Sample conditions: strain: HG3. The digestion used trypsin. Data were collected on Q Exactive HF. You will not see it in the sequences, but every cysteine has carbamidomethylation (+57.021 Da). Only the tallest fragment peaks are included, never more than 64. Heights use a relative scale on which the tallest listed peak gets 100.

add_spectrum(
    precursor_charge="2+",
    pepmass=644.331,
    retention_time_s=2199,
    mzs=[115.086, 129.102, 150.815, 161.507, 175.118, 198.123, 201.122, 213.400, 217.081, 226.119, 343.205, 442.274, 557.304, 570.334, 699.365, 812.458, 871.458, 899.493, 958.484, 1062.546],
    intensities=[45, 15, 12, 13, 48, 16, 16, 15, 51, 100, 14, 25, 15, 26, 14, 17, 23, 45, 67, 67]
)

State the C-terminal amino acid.
R, arginine.

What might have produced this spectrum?
1. TDLSGSAVDVAPR | 0.99

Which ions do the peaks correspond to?
y1	175.118
b2	217.081
y3	343.205
y4	442.274
y5	557.304
y9	871.458
y10	958.484

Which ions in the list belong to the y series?
y1, y3, y4, y5, y9 and y10.